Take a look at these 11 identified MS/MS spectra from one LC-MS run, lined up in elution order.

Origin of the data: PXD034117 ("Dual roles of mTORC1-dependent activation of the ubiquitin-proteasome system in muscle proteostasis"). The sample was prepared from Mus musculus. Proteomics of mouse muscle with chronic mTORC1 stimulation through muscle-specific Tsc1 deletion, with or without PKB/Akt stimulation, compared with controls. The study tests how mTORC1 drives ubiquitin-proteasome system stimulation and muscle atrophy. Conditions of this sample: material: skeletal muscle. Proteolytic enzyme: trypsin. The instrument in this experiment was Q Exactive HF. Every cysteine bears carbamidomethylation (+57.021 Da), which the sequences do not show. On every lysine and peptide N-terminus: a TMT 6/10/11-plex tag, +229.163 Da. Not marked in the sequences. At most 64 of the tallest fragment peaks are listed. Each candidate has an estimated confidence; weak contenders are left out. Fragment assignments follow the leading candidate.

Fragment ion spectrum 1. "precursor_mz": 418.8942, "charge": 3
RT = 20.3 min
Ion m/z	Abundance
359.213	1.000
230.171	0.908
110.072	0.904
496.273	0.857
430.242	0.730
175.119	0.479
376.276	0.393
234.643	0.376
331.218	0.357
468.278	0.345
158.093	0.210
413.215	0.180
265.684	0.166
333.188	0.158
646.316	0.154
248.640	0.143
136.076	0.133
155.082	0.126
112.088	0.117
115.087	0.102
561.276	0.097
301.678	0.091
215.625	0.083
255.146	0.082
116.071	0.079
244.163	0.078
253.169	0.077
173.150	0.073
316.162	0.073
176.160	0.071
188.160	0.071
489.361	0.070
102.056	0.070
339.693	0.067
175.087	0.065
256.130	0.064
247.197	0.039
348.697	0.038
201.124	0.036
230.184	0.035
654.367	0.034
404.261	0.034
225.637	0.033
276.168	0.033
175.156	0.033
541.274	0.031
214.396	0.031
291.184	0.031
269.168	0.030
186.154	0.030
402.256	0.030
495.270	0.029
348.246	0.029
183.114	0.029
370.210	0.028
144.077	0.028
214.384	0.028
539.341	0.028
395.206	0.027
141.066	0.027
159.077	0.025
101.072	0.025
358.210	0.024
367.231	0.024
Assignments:
175.119,y(1)
276.168,y(2)
333.188,y(3)
430.242,y(4)
215.625,y(4) 2+
646.316,y(6)
359.213,b(1)
496.273,b(2)
248.640,b(2) 2+
348.697,b(4) 2+
158.093,y(1)-NH3
316.162,y(3)-NH3
541.274,y(5)-H2O
339.693,b(4)-H2O 2+
331.218,a(1)
468.278,a(2)
141.066,internal-GT-H2O
155.082,internal-PG
159.077,internal-GT
183.114,internal-LS-H2O
201.124,internal-LS
256.130,internal-PGT
102.056,immonium E
110.072,immonium H
112.088,immonium R-NH3
230.171,cleaved tag
Matches: {"EHLSEPGTR": "99%"}
Organism: Mus musculus

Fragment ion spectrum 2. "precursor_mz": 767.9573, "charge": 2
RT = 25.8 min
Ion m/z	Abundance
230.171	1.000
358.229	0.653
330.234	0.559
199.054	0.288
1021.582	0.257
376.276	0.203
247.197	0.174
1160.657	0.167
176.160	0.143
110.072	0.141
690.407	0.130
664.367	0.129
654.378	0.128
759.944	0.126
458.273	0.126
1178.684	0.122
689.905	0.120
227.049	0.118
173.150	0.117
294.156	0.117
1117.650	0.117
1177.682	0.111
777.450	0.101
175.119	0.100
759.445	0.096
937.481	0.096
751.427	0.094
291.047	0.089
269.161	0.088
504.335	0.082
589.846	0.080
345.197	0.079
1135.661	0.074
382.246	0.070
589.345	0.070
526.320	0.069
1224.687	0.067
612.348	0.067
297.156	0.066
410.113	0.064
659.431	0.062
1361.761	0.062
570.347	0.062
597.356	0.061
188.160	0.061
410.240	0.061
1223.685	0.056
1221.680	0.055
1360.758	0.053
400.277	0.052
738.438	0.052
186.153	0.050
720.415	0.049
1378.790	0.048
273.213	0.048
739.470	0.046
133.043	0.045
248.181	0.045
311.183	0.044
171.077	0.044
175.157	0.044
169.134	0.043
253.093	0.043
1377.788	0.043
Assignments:
175.119,y(1)
458.273,y(4)
1177.682,y(12)
589.345,y(12) 2+
358.229,b(1)
526.320,b(3)
597.356,b(4)
654.378,b(5)
751.427,y(7)-NH3
1160.657,y(12)-NH3
330.234,a(1)
759.445,p-NH3 2+
297.156,internal-PAAG
311.183,internal-PGR
410.240,internal-PAAGL
230.171,cleaved tag
589.846,y(12) 2+ isotope
759.944,p-NH3 2+ isotope
1178.684,y(12) isotope
Matches: {"QPAAGLPGRPVSR": "99%"}
Organism: Mus musculus

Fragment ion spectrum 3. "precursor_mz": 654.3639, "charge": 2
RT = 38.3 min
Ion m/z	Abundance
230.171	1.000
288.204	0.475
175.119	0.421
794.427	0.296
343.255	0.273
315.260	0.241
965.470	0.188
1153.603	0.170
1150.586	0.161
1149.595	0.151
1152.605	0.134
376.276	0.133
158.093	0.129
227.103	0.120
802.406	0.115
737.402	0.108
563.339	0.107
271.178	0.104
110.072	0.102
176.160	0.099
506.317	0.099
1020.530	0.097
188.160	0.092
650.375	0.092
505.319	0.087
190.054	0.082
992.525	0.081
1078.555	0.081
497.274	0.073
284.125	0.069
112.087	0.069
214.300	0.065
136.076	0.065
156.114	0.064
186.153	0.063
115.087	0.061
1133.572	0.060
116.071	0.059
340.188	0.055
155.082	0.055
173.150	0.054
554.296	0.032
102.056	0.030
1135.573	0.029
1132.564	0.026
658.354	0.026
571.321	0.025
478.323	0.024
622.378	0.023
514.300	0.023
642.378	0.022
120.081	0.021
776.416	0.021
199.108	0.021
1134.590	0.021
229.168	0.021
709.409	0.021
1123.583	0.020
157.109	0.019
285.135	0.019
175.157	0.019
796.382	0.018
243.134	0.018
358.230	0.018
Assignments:
175.119,y(1)
288.204,y(2)
514.300,y(4)
571.321,y(5)
658.354,y(6)
802.406,y(8)
965.470,y(9)
343.255,b(1)
506.317,b(2)
563.339,b(3)
650.375,b(4)
737.402,b(5)
794.427,b(6)
1020.530,b(8)
157.109,y(1)-H2O
158.093,y(1)-NH3
271.178,y(2)-NH3
497.274,y(4)-NH3
554.296,y(5)-NH3
776.416,b(6)-H2O
315.260,a(1)
478.323,a(2)
622.378,a(4)
709.409,a(5)
992.525,a(8)
155.082,internal-GP
199.108,internal-PE-CO
227.103,internal-PE
243.134,internal-EL
284.125,internal-GPE
340.188,internal-PEL
102.056,immonium E
112.087,immonium R-NH3
136.076,immonium Y
230.171,cleaved tag
Matches: {"LYGSSGPELR": "99%"}
Organism: Mus musculus

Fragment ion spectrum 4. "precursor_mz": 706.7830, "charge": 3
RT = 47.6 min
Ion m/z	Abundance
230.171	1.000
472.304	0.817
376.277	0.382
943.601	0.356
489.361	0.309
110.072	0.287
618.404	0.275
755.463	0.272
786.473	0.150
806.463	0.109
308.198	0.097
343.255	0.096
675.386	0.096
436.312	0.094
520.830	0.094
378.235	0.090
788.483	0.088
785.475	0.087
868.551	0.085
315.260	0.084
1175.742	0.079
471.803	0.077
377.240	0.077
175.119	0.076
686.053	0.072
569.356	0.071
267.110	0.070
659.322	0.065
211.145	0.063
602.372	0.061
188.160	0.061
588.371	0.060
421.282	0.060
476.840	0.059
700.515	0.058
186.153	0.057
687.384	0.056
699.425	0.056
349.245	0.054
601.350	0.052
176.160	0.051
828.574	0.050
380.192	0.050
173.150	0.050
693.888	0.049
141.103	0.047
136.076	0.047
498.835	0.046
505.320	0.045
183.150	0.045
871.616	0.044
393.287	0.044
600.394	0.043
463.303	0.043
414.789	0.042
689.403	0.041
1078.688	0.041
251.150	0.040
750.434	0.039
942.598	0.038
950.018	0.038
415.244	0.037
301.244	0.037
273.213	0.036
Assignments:
376.277,y(1)
489.361,y(2)
618.404,y(3)
755.463,y(4)
378.235,y(4) 2+
868.551,y(5)
1078.688,y(7)
1175.742,y(8)
588.371,y(8) 2+
343.255,b(1)
700.515,b(2)
828.574,b(3)
414.789,b(3) 2+
943.601,b(4)
472.304,b(4) 2+
520.830,b(5) 2+
569.356,b(6) 2+
600.394,y(3)-H2O
463.303,b(4)-H2O 2+
315.260,a(1)
183.150,internal-PI-CO
211.145,internal-PI
251.150,internal-IH
267.110,internal-HE
308.198,internal-PPI
380.192,internal-IHE
421.282,internal-PPII
601.350,internal-KQD
687.384,internal-PPIIHE
110.072,immonium H
230.171,cleaved tag
Matches: {"LKQDPPIIHELK": "99%"}
Organism: Mus musculus

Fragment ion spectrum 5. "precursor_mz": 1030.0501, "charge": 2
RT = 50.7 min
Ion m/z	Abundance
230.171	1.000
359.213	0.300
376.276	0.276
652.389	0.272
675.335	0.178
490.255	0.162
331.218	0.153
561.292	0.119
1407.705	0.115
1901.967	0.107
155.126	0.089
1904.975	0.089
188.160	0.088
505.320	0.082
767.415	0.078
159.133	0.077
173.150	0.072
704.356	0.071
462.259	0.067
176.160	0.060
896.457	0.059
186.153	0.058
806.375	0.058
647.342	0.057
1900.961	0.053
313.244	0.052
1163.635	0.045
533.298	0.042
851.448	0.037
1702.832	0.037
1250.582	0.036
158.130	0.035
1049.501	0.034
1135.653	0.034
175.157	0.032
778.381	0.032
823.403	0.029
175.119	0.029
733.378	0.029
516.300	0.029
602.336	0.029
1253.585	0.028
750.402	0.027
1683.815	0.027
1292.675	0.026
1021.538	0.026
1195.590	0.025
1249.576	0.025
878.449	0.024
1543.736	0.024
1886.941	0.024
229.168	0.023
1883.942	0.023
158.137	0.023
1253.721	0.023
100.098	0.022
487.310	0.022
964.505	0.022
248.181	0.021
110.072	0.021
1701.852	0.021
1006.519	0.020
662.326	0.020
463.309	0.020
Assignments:
376.276,y(1)
505.320,y(2)
652.389,y(3)
767.415,y(4)
896.457,y(5)
1253.721,y(6)
359.213,b(1)
490.255,b(2)
561.292,b(3)
675.335,b(4)
806.375,b(5)
1163.635,b(6)
1292.675,b(7)
1407.705,b(8)
704.356,b(8) 2+
1683.815,b(10)
487.310,y(2)-H2O
878.449,y(5)-H2O
331.218,a(1)
462.259,a(2)
533.298,a(3)
647.342,a(4)
778.381,a(5)
1021.538,p-NH3 2+
602.336,internal-KED
733.378,internal-MKED
230.171,cleaved tag
Matches: {"EMANMKEDFEK": "99%"}
Organism: Mus musculus

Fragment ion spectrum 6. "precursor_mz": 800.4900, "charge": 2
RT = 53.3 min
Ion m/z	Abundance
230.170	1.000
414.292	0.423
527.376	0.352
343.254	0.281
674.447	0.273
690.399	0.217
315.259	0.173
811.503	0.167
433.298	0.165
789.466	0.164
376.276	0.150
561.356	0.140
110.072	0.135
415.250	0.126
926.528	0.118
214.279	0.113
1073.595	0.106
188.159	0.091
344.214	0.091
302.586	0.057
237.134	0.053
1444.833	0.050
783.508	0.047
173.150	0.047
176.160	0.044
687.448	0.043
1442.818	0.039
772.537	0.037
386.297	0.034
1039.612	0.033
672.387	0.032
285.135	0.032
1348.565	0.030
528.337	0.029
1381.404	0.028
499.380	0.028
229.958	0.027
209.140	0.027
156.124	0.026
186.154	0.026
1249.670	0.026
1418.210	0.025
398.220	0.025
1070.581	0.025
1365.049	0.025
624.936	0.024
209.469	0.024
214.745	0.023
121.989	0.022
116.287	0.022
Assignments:
376.276,y(1)
433.298,y(2)
561.356,y(3)
690.399,y(4)
789.466,y(5)
926.528,y(6)
1073.595,y(7)
343.254,b(1)
414.292,b(2)
527.376,b(3)
674.447,b(4)
811.503,b(5)
1039.612,b(7)
672.387,y(4)-H2O
315.259,a(1)
386.297,a(2)
499.380,a(3)
783.508,a(5)
209.140,internal-HV-CO
237.134,internal-HV
285.135,internal-FH
398.220,internal-LFH
110.072,immonium H
230.170,cleaved tag
Matches: {"LALFHVEQGK": "99%"}
Organism: Mus musculus

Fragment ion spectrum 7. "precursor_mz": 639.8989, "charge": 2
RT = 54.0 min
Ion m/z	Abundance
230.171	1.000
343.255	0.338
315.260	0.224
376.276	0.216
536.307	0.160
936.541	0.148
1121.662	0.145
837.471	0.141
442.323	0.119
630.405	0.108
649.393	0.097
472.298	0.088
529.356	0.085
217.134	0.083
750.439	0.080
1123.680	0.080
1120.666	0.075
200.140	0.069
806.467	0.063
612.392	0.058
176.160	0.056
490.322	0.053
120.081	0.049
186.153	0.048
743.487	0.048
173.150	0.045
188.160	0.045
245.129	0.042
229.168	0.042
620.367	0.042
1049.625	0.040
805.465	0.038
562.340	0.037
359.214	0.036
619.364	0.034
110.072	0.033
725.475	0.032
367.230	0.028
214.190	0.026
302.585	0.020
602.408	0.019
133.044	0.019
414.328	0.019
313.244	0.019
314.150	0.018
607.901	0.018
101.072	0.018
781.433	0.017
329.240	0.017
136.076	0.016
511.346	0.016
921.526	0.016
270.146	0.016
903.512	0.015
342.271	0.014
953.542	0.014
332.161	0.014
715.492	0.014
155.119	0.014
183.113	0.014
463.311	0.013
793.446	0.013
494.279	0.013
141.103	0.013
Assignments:
376.276,y(1)
536.307,y(2)
649.393,y(3)
750.439,y(4)
837.471,y(5)
936.541,y(6)
343.255,b(1)
442.323,b(2)
529.356,b(3)
630.405,b(4)
743.487,b(5)
903.512,b(6)
511.346,b(3)-H2O
612.392,b(4)-H2O
725.475,b(5)-H2O
315.260,a(1)
414.328,a(2)
602.408,a(4)
715.492,a(5)
133.044,immonium C(cam)
230.171,cleaved tag
Matches: {"IVSTLCK": "99%"}
Organism: Mus musculus

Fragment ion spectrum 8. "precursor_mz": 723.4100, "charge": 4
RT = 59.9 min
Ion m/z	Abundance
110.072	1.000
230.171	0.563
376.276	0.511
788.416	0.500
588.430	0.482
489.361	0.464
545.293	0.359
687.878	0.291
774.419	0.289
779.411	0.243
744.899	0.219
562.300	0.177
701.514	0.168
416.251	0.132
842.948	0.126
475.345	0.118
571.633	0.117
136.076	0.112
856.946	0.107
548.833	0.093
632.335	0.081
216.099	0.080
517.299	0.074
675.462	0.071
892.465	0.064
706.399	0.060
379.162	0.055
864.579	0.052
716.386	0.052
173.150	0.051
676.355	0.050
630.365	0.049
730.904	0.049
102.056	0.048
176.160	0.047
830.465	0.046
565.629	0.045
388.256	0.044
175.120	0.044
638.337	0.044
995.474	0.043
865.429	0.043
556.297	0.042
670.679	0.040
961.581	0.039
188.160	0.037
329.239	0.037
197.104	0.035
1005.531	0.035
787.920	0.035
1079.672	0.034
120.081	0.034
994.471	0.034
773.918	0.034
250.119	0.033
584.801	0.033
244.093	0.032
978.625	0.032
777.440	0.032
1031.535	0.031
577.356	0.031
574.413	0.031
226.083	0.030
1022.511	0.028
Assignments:
376.276,y(1)
489.361,y(2)
588.430,y(3)
701.514,y(4)
864.579,y(5)
978.625,y(6)
1079.672,y(7)
416.251,b(1)
545.293,b(2)
548.833,b(5) 2+
630.365,b(6) 2+
687.878,b(7) 2+
716.386,b(8) 2+
744.899,b(9) 2+
788.416,b(10) 2+
856.946,b(11) 2+
571.633,b(11) 3+
638.337,b(13) 3+
676.355,b(14) 3+
779.411,b(10)-H2O 2+
388.256,a(1)
517.299,a(2)
216.099,internal-TN
379.162,internal-TNY
830.465,internal-PPKYD
102.056,immonium E
110.072,immonium H
136.076,immonium Y
230.171,cleaved tag
Matches: {"WEPPKYDGGSHVTNYIVLK": "99%"}
Organism: Mus musculus

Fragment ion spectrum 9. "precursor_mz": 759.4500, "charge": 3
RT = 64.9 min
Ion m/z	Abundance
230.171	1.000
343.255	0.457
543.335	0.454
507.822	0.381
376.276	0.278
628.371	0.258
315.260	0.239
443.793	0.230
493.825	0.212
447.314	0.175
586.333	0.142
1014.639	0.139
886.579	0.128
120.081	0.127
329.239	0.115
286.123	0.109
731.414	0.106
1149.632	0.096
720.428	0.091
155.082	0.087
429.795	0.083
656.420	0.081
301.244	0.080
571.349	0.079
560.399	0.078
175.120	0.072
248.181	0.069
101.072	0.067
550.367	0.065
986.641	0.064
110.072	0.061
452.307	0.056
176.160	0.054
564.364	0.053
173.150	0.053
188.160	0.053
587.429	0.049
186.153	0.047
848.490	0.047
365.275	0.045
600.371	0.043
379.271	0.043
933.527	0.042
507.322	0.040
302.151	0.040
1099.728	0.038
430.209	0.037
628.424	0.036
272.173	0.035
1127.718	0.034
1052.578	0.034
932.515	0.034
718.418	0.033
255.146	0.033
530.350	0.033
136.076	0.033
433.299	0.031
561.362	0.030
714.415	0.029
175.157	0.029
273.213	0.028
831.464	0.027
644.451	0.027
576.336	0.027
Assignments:
376.276,y(1)
447.314,y(2)
560.399,y(3)
720.428,y(4)
848.490,y(5)
1052.578,y(7)
1149.632,y(8)
587.429,b(1)
644.451,b(2)
379.271,b(3) 2+
886.579,b(4)
443.793,b(4) 2+
1014.639,b(5)
507.822,b(5) 2+
1127.718,b(6)
564.364,b(6) 2+
831.464,y(5)-NH3
986.641,a(5)
1099.728,a(6)
302.151,internal-PGF
430.209,internal-PGFQ
101.072,immonium Q
120.081,immonium F
230.171,cleaved tag
Matches: {"KGLEQIPGFQCLAK": "90%"}
Organism: Mus musculus

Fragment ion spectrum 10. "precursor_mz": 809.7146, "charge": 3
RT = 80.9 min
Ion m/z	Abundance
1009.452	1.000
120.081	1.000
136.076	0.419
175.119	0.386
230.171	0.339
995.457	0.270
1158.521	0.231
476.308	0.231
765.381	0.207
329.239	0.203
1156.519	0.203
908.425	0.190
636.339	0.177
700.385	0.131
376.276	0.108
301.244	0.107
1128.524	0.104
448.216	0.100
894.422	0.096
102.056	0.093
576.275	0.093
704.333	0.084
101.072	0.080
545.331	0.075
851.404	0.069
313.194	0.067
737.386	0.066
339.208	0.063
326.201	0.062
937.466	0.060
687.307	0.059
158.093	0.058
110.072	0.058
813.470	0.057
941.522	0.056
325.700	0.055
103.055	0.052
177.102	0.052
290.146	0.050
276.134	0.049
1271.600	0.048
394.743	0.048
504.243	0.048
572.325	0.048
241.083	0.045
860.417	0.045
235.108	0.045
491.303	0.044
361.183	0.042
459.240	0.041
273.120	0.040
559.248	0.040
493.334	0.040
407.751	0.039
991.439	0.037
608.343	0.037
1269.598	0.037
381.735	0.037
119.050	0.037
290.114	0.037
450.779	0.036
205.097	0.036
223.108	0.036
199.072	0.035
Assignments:
175.119,y(1)
290.146,y(2)
361.183,y(3)
448.216,y(4)
576.275,y(5)
704.333,y(6)
851.404,y(7)
908.425,y(8)
995.457,y(9)
1158.521,y(10)
1271.600,y(11)
329.239,b(1)
476.308,b(2)
636.339,b(3)
765.381,b(4)
894.422,b(5)
1009.452,b(6)
1156.519,b(7)
1269.598,b(8)
158.093,y(1)-NH3
273.120,y(2)-NH3
559.248,y(5)-NH3
687.307,y(6)-NH3
991.439,b(6)-H2O
301.244,a(1)
608.343,a(3)
737.386,a(4)
1128.524,a(7)
177.102,internal-GF-CO
205.097,internal-GF
276.134,internal-FQ
101.072,immonium Q
102.056,immonium E
120.081,immonium F
136.076,immonium Y
230.171,cleaved tag
Matches: {"VFCEEDFLYSGFQQSADR": "99%"}
Organism: Mus musculus

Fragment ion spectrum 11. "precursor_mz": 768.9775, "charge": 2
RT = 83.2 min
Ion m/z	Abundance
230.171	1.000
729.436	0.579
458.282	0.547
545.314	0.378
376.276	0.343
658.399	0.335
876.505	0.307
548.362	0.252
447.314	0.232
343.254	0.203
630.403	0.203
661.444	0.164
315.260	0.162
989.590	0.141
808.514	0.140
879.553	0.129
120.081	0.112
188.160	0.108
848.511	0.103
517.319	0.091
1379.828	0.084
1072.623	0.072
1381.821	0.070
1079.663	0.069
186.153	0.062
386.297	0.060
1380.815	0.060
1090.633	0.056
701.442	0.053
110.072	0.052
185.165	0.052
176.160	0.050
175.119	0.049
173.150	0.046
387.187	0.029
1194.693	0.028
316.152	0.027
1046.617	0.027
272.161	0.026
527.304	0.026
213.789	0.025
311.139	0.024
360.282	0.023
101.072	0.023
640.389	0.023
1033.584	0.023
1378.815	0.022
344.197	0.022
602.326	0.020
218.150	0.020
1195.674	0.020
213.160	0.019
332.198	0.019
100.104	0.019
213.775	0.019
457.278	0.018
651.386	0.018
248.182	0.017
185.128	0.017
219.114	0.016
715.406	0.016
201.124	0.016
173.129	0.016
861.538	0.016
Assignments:
376.276,y(1)
447.314,y(2)
548.362,y(3)
661.444,y(4)
808.514,y(5)
879.553,y(6)
1079.663,y(8)
1194.693,y(9)
343.254,b(1)
458.282,b(2)
545.314,b(3)
658.399,b(4)
729.436,b(5)
876.505,b(6)
989.590,b(7)
1090.633,b(8)
861.538,y(6)-H2O
527.304,b(3)-H2O
640.389,b(4)-H2O
1072.623,b(8)-H2O
315.260,a(1)
517.319,a(3)
630.403,a(4)
701.442,a(5)
848.511,a(6)
173.129,internal-SL-CO
185.128,internal-LA
201.124,internal-SL
219.114,internal-AF
272.161,internal-SLA
316.152,internal-DSL
332.198,internal-LAF
387.187,internal-DSLA
120.081,immonium F
230.171,cleaved tag
Matches: {"LDSLAFLTAK": "99%"}
Organism: Mus musculus